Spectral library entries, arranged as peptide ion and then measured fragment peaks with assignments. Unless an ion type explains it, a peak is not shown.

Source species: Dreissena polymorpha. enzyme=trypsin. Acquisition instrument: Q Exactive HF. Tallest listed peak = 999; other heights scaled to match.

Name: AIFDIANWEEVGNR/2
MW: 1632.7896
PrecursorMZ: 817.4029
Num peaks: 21
120.081 667 imm F
157.134 875 a2
159.091 237 imm W
175.119 272 y1
185.129 688 b2
263.102 201 FD internal
300.156 104 DIA internal
346.182 231 y3
376.187 224 IFD internal
445.253 266 y4
447.224 359 b4
574.295 235 y5
703.338 350 y6
889.417 330 y7
986.435 110 y8-17
1003.460 496 y8
1057.466 117 y9-17
1074.497 999 y9
1187.578 260 y10
1302.609 264 y11
1449.677 188 y12
Reliability: near certain, 99%

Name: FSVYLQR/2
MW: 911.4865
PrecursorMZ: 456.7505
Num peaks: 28
72.081 283 imm V
86.097 42 imm L/I
101.071 25 imm Q
120.081 999 imm F
136.076 99 imm Y
158.092 15 y1-17
159.112 63 SV-28 internal
175.119 161 y1
187.107 11 SV internal
207.113 246 a2
217.097 77 b2-18
235.107 119 b2
235.144 34 VY-28 internal
242.149 28 LQ internal
249.160 27 YL-28 internal
263.139 35 VY internal
277.156 13 YL internal
286.151 89 y2-17
303.176 54 y2
316.165 43 b3-18
350.170 32 SVY internal
399.236 36 y3-17
416.261 160 y3
562.300 24 y4-17
579.325 387 y4
678.393 246 y5
747.419 15 y6-18
765.424 186 y6
Reliability: near certain, 99%

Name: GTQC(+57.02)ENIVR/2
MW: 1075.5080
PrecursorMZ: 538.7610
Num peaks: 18
84.045 307 imm E-18
86.097 441 imm L/I
101.071 640 imm Q
131.082 243 a2
133.043 103 imm C(cam)
141.066 491 b2-18
158.092 262 y1-17
159.076 258 b2
175.119 999 y1
269.125 94 b3-18
274.188 462 y2
387.270 94 y3
450.721 634 y7-18^2
501.313 391 y4
630.359 432 y5
790.392 917 y6
901.414 263 y7-17
918.439 218 y7
Reliability: near certain, 99%

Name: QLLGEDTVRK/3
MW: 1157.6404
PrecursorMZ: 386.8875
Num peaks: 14
84.045 106 imm E-18
84.081 279 imm K-17
86.097 999 imm L/I
102.055 78 imm E
129.102 278 y1-18
130.086 101 y1-17
147.113 124 y1
224.139 86 b2-18
252.168 92 y4^2
402.280 88 y3
402.713 122 y7^2
503.332 131 y4
618.359 155 y5
804.418 94 y7
Reliability: near certain, 99%

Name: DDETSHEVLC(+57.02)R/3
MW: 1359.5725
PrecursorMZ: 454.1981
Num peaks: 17
102.055 283 imm E
110.071 793 imm H
175.119 505 y1
203.066 527 a2
225.097 283 SH internal
231.062 309 b2
267.110 167 HE internal
335.149 257 y2
407.205 702 y6^2
448.235 471 y3
450.721 289 y7^2
501.248 192 y8^2
547.302 678 y4
556.758 234 y9-18^2
676.343 999 y5
813.402 252 y6
900.433 102 y7
Reliability: near certain, 99%